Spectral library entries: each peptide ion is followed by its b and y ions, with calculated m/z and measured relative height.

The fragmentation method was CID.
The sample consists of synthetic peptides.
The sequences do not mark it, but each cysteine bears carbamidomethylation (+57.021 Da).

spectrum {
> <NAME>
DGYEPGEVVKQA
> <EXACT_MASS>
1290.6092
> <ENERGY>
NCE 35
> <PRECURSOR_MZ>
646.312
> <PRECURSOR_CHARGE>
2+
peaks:
218.114   8 (y2+),
336.119   8 (b3+),
337.198   1 (y6++),
346.208   41 (y3+),
414.235   13 (y8++),
445.277   19 (y4+),
465.162   49 (b4+),
478.756   1 (y9++),
544.345   27 (y5+),
560.288   7 (y10++),
588.798   45 (y11++),
601.788   99 (b11++),
619.236   11 (b6+),
673.388   3 (y6+),
730.409   5 (y7+),
748.278   17 (b7+),
827.462   100 (y8+),
847.347   20 (b8+),
946.415   43 (b9+),
956.505   13 (y9+),
1074.510   28 (b10+)
}

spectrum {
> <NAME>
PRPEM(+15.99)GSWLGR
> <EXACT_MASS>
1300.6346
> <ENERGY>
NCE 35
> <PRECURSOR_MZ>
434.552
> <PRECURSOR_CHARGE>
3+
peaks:
175.119   22 (y1+),
232.140   41 (y2+),
254.161   34 (b2+),
266.156   9 (y4++),
309.672   6 (y5++),
314.150   53 (b5++),
342.660   22 (b6++),
345.224   69 (y3+),
351.214   6 (b3+),
386.176   100 (b7++),
411.700   19 (y7++),
476.221   9 (y8++),
479.216   38 (b8++),
480.257   22 (b4+),
524.748   44 (y9++),
531.304   84 (y4+),
535.758   19 (b9++),
564.269   12 (b10++),
602.798   3 (y10++),
618.336   12 (y5+),
627.292   9 (b5+),
675.357   28 (y6+),
684.313   6 (b6+),
771.345   6 (b7+)
}

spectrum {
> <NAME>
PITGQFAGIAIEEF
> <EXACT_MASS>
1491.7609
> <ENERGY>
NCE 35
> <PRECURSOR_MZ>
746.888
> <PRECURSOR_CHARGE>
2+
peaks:
295.129   4 (y2+),
312.192   2 (b3+),
424.171   15 (y3+),
497.272   7 (b5+),
537.255   11 (y4+),
608.293   65 (y5+),
644.340   13 (b6+),
715.377   23 (b7+),
721.377   3 (y6+),
772.399   4 (b8+),
778.398   15 (y7+),
849.435   11 (y8+),
885.483   100 (b9+),
956.520   29 (b10+),
996.504   8 (y9+),
1069.604   60 (b11+),
1181.584   2 (y11+),
1198.647   19 (b12+),
1327.689   5 (b13+)
}

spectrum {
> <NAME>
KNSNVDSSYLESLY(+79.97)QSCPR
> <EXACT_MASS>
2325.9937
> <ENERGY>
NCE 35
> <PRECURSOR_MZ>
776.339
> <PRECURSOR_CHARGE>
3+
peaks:
243.145   1 (b2+),
272.172   38 (y2+),
324.150   1 (y5++),
330.177   1 (b3+),
373.177   1 (b7++),
416.693   2 (b8++),
432.202   58 (y3+),
444.220   6 (b4+),
445.665   1 (y6++),
498.225   4 (b9++),
502.207   11 (y7++),
519.234   23 (y4+),
543.289   6 (b5+),
545.723   31 (y8++),
554.767   8 (b10++),
610.244   19 (y9++),
619.288   18 (b11++),
647.293   33 (y5+),
658.315   15 (b6+),
662.804   29 (b12++),
666.786   9 (y10++),
719.346   50 (b13++),
745.348   11 (b7+),
748.318   20 (y11++),
791.834   2 (y12++),
832.380   18 (b8+),
835.350   3 (y13++),
840.861   35 (b14++),
890.323   96 (y6+),
892.863   13 (y14++),
904.891   16 (b15++),
942.398   4 (y15++),
948.407   82 (b16++),
995.443   11 (b9+),
999.419   2 (y16++),
1003.407   11 (y7+),
1028.422   100 (b17++),
1076.948   2 (b18++),
1090.439   17 (y8+),
1099.957   4 (y18++),
1108.527   19 (b10+),
1219.481   4 (y9+),
1237.570   25 (b11+),
1324.602   5 (b12+),
1437.686   2 (b13+),
1680.715   1 (b14+)
}

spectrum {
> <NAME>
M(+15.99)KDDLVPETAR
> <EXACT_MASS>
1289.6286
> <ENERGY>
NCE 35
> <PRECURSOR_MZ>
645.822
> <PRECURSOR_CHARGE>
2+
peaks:
276.138   5 (b2+),
347.204   4 (y3+),
391.165   4 (b3+),
472.723   1 (b8++),
476.246   1 (y4+),
506.192   9 (b4+),
572.304   3 (y10++),
573.299   100 (y5+),
619.276   9 (b5+),
672.367   23 (y6+),
718.344   46 (b6+),
785.452   12 (y7+),
900.479   13 (y8+),
944.439   3 (b8+),
1015.505   26 (y9+),
1116.524   1 (b10+)
}

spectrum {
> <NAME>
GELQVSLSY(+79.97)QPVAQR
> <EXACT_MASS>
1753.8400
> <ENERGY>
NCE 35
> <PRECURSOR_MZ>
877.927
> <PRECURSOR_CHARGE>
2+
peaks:
300.155   3 (b3+),
303.178   6 (y2+),
374.215   27 (y3+),
428.214   5 (b4+),
471.216   1 (y7++),
473.283   2 (y4+),
527.282   18 (b5+),
570.336   96 (y5+),
571.274   13 (y9++),
614.314   9 (b6+),
664.324   5 (y11++),
698.394   45 (y6+),
727.398   31 (b7+),
728.353   16 (y12++),
784.895   14 (y13++),
814.430   22 (b8+),
849.417   15 (y14++),
941.424   52 (y7+),
1028.456   97 (y8+),
1057.460   16 (b9+),
1141.540   31 (y9+),
1185.519   55 (b10+),
1228.572   100 (y10+),
1282.572   2 (b11+),
1327.641   23 (y11+),
1381.640   33 (b12+),
1452.677   9 (b13+),
1580.736   9 (b14+)
}

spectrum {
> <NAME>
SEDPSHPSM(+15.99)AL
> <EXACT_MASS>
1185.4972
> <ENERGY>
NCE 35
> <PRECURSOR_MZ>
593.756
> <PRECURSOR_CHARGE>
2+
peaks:
203.139   6 (y2+),
217.082   30 (b2+),
332.109   60 (b3+),
350.174   3 (y3+),
419.172   6 (b8++),
428.205   8 (y8++),
429.162   4 (b4+),
437.206   3 (y4+),
485.719   32 (y9++),
492.690   5 (b9++),
516.194   7 (b5+),
528.209   84 (b10++),
534.259   68 (y5+),
550.240   3 (y10++),
653.253   54 (b6+),
671.318   9 (y6+),
750.305   2 (b7+),
758.350   5 (y7+),
837.337   6 (b8+),
855.403   100 (y8+),
970.430   69 (y9+),
984.373   21 (b9+),
1055.410   7 (b10+)
}

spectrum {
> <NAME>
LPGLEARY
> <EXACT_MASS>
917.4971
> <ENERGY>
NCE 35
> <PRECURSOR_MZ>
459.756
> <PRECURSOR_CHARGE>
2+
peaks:
182.081   1 (y1+),
211.144   4 (b2+),
268.166   3 (b3+),
369.219   3 (b7++),
381.250   3 (b4+),
403.214   100 (y7++),
409.219   6 (y3+),
510.292   2 (b5+),
538.262   9 (y4+),
651.346   2 (y5+),
708.367   19 (y6+),
737.430   1 (b7+),
805.420   5 (y7+)
}

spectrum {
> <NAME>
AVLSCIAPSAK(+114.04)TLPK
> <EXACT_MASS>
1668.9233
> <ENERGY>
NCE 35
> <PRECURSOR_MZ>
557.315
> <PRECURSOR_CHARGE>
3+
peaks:
171.113   3 (b2+),
244.166   1 (y2+),
284.197   2 (b3+),
478.282   8 (y8++),
513.801   4 (y9++),
531.260   5 (b5+),
570.343   1 (y10++),
644.344   2 (b6+),
650.358   4 (y11++),
693.874   16 (y12++),
713.890   1 (b13++),
715.381   4 (b7+),
750.416   100 (y13++),
799.950   1 (y14++),
955.557   3 (y8+)
}

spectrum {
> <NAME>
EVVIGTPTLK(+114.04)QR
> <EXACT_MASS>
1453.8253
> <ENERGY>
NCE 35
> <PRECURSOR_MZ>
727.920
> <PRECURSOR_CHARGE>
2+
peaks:
229.118   9 (b2+),
303.178   5 (y2+),
328.187   17 (b3+),
428.754   7 (y6++),
441.271   12 (b4+),
479.277   4 (y7++),
498.292   8 (b5+),
507.788   7 (y8++),
545.315   16 (y3+),
564.330   26 (y9++),
576.835   4 (b10++),
599.340   33 (b6+),
613.864   42 (y10++),
640.864   5 (b11++),
658.399   10 (y4+),
663.399   11 (y11++),
696.393   24 (b7+),
759.447   4 (y5+),
797.440   3 (b8+),
856.500   100 (y6+),
910.524   12 (b9+),
957.548   21 (y7+),
1014.569   72 (y8+),
1127.653   16 (y9+),
1152.662   3 (b10+),
1226.722   2 (y10+),
1280.721   4 (b11+)
}

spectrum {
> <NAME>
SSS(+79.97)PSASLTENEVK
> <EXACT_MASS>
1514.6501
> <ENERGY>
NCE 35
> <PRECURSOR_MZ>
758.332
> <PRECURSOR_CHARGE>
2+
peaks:
246.181   6 (y2+),
342.070   9 (b3+),
375.224   4 (y3+),
460.240   2 (y8++),
489.267   16 (y4+),
526.154   2 (b5+),
539.275   2 (y10++),
587.801   56 (y11++),
597.192   8 (b6+),
618.309   22 (y5+),
671.300   24 (y12++),
684.224   3 (b7+),
714.816   4 (y13++),
719.357   65 (y6+),
797.308   3 (b8+),
832.441   29 (y7+),
898.355   2 (b9+),
919.473   100 (y8+),
990.510   22 (y9+),
1027.398   2 (b10+),
1077.542   5 (y10+),
1141.441   3 (b11+),
1174.595   52 (y11+),
1270.484   6 (b12+),
1369.552   8 (b13+)
}

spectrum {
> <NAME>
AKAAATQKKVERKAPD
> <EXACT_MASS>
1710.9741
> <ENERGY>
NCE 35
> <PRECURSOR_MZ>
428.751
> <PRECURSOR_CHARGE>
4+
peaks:
200.139   3 (b2+),
231.098   2 (y2+),
293.669   2 (y5++),
400.235   7 (y10+++),
413.251   3 (b5+),
457.597   5 (y12+++),
471.772   2 (y8++),
481.276   11 (y13+++),
494.635   1 (b14+++),
499.311   26 (b10++),
504.955   100 (y14+++),
514.298   5 (b6+),
526.986   1 (b15+++),
535.819   5 (y9++),
547.653   6 (y15+++),
599.849   1 (y10++),
642.357   2 (b7+),
650.373   2 (y11++),
685.891   3 (y12++)
}

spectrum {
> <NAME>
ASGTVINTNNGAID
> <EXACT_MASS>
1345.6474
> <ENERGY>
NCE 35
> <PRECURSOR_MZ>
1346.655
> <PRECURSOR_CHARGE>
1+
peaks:
489.230   2 (y5+),
529.298   3 (b6+),
603.273   4 (y6+),
643.341   7 (b7+),
704.321   8 (y7+),
744.389   5 (b8+),
818.364   34 (y8+),
858.432   8 (b9+),
931.448   20 (y9+),
972.474   13 (b10+),
1029.496   12 (b11+),
1030.516   8 (y10+),
1100.533   33 (b12+),
1131.564   2 (y11+),
1188.585   10 (y12+),
1213.617   100 (b13+),
1275.618   2 (y13+)
}